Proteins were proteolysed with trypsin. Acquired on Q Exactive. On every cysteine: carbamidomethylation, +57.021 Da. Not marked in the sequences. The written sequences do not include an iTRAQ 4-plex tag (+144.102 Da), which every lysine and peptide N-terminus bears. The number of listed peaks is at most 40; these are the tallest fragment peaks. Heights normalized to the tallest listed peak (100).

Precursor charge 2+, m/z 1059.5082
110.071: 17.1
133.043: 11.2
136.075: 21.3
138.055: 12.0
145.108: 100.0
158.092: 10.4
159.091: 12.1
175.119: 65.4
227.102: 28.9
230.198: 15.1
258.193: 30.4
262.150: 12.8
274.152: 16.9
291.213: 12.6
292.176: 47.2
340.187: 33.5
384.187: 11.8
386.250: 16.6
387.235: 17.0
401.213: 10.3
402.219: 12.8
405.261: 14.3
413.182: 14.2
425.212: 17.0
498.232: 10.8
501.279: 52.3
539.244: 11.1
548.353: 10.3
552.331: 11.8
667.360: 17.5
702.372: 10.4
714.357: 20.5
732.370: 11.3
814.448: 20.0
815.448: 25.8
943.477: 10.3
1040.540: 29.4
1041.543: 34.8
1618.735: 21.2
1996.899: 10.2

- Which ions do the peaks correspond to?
  Imm-C(cam) (133.04), Imm-Y (136.08), intact tag (145.11), y1-NH3 (158.09), Imm-W (159.09), y1 (175.12), a1 (230.20), b1 (258.19), y2 (262.15), int. PEL (340.19), b2 (386.25), int. WPE (413.18), y3 (425.21), b3 (501.28), b6-H2O (714.36), b6 (732.37), y6 (814.45), y7 (943.48), y8 (1040.54), y8+i (1041.54)

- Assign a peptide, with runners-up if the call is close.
  LQDSGSCWPELYLYSR
Estimated confidence: high, 99%

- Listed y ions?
  y1, y2, y3, y6, y7 and y8.

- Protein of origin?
  Transmembrane protein 53 (Tmem53, Q9D0Z3), residues 202 to 217.

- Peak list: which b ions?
  b1, b2, b3 and b6.